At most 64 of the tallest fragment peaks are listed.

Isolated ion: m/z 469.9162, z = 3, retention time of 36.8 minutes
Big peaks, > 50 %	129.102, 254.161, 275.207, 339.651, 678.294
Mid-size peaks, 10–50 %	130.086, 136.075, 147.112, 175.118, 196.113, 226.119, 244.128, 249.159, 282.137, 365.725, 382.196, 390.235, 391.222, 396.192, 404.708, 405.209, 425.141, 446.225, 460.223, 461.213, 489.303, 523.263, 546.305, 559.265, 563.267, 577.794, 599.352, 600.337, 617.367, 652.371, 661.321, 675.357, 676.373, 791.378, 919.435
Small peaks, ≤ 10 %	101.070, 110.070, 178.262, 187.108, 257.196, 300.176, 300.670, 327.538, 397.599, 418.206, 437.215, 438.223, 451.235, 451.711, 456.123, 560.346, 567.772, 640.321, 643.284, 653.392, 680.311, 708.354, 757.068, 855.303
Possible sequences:
#1 RPHGDDLQVDKK [0.99]
Error: +0.1 ppm
Intensity explained: 68%
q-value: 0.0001
Annotated peaks:
- 147.112: y1
- 275.207: y2
- 390.235: y3
- 489.303: y4
- 365.725: y6++
- 577.794: y10++
- 254.161: b2
- 391.222: b3
- 196.113: b3++
- 563.267: b5
- 282.137: b5++
- 678.294: b6
- 339.651: b6++
- 791.378: b7
- 396.192: b7++
- 919.435: b8
- 460.223: b8++
- 129.102: y1-H2O
- 130.086: y1-NH3
- 257.196: y2-H2O
- 599.352: y5-H2O
- 600.337: y5-NH3
- 300.176: y5-H2O++
- 300.670: y5-NH3++
- 187.108: b3-H2O++
- 451.711: b8-NH3++
- 244.128: int. DK
- 425.141: int. HGDD
- 101.070: immonium Q
- 110.070: immonium H

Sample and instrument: Sample details: organism: Saccharomyces cerevisiae. Digestion protease: trypsin. MS/MS fragmentation: HCD.